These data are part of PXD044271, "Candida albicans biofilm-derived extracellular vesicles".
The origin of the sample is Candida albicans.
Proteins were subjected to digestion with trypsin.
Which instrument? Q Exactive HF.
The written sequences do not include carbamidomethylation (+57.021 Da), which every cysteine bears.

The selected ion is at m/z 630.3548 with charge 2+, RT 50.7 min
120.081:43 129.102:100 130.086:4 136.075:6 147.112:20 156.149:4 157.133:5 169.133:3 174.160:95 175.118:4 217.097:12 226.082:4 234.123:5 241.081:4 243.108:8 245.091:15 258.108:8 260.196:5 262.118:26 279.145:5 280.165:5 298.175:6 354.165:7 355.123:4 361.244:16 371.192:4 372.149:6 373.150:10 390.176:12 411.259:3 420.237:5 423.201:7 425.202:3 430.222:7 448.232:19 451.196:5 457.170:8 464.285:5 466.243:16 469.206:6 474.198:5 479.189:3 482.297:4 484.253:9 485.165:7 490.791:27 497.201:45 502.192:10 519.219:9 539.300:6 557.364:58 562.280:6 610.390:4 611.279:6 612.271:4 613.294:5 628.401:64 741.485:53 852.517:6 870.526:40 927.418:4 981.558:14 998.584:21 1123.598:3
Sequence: FNQEIAPVTIK
Confidence: 0.99
Lower-ranked matches: -
Elemental formula: C58H94N14O17; Monoisotopic mass: 1258.6921 Da; Bond coverage: 8 of 10; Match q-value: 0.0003; Order not shown by the fragments: F1-N2, P7-V8
Identified fragments:
m/z 147.112: y1
m/z 260.196: y2
m/z 361.244: y3
m/z 557.364: y5
m/z 628.401: y6
m/z 741.485: y7
m/z 870.526: y8
m/z 998.584: y9
m/z 262.118: b2
m/z 390.176: b3
m/z 519.219: b4
m/z 129.102: y1-H2O
m/z 130.086: y1-NH3
m/z 610.390: y6-H2O
m/z 852.517: y8-H2O
m/z 981.558: y9-NH3
m/z 490.791: y9-H2O(2+)
m/z 245.091: b2-NH3
m/z 373.150: b3-NH3
m/z 502.192: b4-NH3
m/z 234.123: a2
m/z 243.108: int. NQ
m/z 258.108: int. QE
m/z 280.165: int. PVT-H2O
m/z 298.175: int. PVT
m/z 371.192: int. QEI
m/z 372.149: int. NQE
m/z 411.259: int. PVTI
m/z 120.081: imm(F)